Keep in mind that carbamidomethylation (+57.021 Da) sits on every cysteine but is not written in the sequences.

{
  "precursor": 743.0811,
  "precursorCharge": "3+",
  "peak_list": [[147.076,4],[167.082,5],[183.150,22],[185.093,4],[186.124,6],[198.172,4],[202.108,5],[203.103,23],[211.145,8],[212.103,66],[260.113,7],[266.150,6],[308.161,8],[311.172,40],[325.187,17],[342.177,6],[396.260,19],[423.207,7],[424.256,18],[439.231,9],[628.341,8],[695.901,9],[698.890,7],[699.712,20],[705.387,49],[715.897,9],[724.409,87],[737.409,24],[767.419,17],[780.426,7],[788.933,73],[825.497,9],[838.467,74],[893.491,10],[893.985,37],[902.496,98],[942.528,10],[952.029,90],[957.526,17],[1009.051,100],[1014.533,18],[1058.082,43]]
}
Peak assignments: 183.150 a2, 185.093 y2-H2O, 203.103 y2, 211.145 b2, 212.103 PN internal, 308.161 b3-NH3, 311.172 PNV internal, 325.187 b3, 342.177 NVQ internal, 396.260 a4, 424.256 b4, 439.231 PNVQ internal, 695.901 y12^2+, 705.387 y19^3+, 715.897 y13-NH3^2+, 724.409 y13^2+, 737.409 precursor-NH3^3+, 780.426 b7, 788.933 y14^2+, 825.497 y7, 838.467 y15^2+, 893.491 y16-H2O^2+, 893.985 y16-NH3^2+, 902.496 y16^2+, 952.029 y17^2+, 1009.051 y18^2+
Leading candidate: LPNVQVEGPTPNRPRKQLPS
ID confidence: 0.90
Alternatives: none
Molecular formula: C97H163N31O29
Calculated mass: 2226.2233 Da
Precursor mass error: -0.8 ppm
Share of listed intensity explained: 83%
Protein's organism: Mus musculus
Precursor neutral mass: 2226.221 Da
Residues the ladder does not order: P9-R13, P14-L18, P19-S20

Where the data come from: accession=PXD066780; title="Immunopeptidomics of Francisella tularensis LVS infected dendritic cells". Prep note: protease digestion skipped. Measured on Q Exactive.